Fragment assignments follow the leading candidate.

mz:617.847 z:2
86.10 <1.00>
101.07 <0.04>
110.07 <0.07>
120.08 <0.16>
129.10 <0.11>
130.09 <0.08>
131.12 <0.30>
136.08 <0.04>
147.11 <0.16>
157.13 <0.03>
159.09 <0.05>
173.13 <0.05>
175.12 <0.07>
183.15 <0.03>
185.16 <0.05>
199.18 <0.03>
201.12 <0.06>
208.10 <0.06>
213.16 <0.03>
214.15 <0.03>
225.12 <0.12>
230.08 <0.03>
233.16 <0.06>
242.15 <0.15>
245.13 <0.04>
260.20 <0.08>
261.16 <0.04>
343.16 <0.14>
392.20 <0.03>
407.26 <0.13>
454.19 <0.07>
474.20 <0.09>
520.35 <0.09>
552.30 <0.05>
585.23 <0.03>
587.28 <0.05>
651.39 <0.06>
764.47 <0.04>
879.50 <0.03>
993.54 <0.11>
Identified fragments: 86.10: immonium L/I; 101.07: immonium Q; 120.08: immonium F; 129.10: y1-H2O; 130.09: y1-NH3; 147.11: y1; 214.15: a2; 225.12: b2-NH3; 230.08: int(ND); 233.16: int(IF-CO); 242.15: b2; 245.13: int(LM); 260.20: y2; 261.16: int(IF); 343.16: int(NDL); 392.20: int(MIF); 407.26: y3; 454.19: b4-NH3; 474.20: int(NDLM); 520.35: y4; 552.30: y9-H2O²⁺; 651.39: y5; 764.47: y6; 879.50: y7; 993.54: y8
First choice: LQNDLMIFIK (high, 99%)
Modified residues: none; Molecular formula: C57H95N13O15S; Matched intensity: 75%; Bond coverage: 8 of 9; Neutral mass: 1233.679 Da; Order taken from the database: L1-Q2

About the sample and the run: The sample originates from Salmonella enterica subsp. enterica serovar Cerro. Sample details: strain: Cerro 87; material: cell lysate pull-down; medium: LB; treatment: PT-modified DNA probe B12 pull-down. Enzyme: trypsin. MS instrument: Q Exactive.